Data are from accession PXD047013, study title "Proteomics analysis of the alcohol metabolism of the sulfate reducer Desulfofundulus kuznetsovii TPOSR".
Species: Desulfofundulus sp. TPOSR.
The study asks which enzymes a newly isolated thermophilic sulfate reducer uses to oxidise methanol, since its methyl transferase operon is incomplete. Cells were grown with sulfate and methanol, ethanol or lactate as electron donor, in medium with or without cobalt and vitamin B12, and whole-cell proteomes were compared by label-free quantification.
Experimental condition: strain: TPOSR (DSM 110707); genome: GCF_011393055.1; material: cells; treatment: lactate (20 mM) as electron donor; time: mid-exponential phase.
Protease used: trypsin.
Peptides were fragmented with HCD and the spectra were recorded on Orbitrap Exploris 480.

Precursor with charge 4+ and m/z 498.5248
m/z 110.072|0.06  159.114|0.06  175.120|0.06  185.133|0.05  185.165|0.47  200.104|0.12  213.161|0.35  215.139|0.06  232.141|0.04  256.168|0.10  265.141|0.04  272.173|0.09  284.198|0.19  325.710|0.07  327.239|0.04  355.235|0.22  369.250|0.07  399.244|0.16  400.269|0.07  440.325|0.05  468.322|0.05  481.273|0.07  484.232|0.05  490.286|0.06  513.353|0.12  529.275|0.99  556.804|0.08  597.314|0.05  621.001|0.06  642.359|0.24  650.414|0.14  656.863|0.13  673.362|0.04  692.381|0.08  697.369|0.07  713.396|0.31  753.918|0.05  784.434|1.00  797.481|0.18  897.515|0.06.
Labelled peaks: {"175.120": "y1", "697.369": "y12(2+)", "753.918": "y13(2+)", "215.139": "a2", "110.072": "imm(H)"}
Peptide candidates: {"LEEILHQRVVGQDEAVR": "toss-up, 60%"}
Precursor neutral mass: 1990.070 Da
Further peaks fit a co-eluting peptide: VLAALPAEGR (2+), giving b2 213.161, y2 232.141, b3 284.198, b4 355.235, y5 529.275, y6 642.359, y7 713.396, y8 784.434, y9 897.515